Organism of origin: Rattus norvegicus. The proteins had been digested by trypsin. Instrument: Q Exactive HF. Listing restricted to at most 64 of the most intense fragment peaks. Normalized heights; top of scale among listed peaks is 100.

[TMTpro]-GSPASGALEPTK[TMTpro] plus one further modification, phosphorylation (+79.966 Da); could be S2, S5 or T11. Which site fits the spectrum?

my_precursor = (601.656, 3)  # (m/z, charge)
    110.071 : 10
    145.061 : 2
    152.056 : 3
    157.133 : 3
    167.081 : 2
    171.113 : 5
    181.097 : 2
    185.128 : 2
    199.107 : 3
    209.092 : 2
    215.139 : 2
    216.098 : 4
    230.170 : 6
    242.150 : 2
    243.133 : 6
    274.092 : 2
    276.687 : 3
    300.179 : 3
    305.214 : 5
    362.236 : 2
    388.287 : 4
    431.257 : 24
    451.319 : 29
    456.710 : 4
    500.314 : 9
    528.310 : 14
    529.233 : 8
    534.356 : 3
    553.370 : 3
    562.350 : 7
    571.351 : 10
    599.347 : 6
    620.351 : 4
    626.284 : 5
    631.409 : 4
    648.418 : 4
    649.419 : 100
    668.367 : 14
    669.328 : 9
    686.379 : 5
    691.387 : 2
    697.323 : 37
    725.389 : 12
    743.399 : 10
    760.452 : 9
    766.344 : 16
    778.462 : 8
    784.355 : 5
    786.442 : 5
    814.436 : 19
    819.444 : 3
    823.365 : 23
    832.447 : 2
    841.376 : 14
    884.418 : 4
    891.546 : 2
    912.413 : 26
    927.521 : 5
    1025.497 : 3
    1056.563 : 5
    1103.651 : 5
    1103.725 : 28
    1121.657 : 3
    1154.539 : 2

On the basis of b2 at 529.233, b3 at 626.284 and b4 at 697.323, the site that fits is S2, not S5. The ion evidence from y3 at 649.419, b4 at 697.323 and b7 at 912.413 matches a modified S2 and not a modification on T11. The modification is placed on S2, which gives [TMTpro]-GS[Phospho]PASGALEPTK[TMTpro].

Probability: 0.99
Ions assigned: 451.319 y1, 276.687 y2^2, 649.419 y3, 778.462 y4, 891.546 y5, 362.236 b1, 529.233 b2, 626.284 b3, 697.323 b4, 784.355 b5, 841.376 b6, 912.413 b7, 1025.497 b8, 1154.539 b9, 534.356 y2-H2O, 631.409 y3-H2O, 760.452 y4-H2O, 431.257 b2-H3PO4, 528.310 b3-H3PO4, 599.347 b4-H3PO4, 686.379 b5-H3PO4, 766.344 b5-H2O, 743.399 b6-H3PO4, 823.365 b6-H2O, 814.436 b7-H3PO4, 927.521 b8-H3PO4, 1056.563 b9-H3PO4, 669.328 a4, 884.418 a7, 145.061 int. SG, 157.133 int. AL-CO, 171.113 int. PT-CO, 181.097 int. PT-H2O, 185.128 int. AL, 199.107 int. PT, 215.139 int. LE-CO, 216.098 int. ASG, 242.150 int. GAL, 243.133 int. LE, 305.214 cleaved tag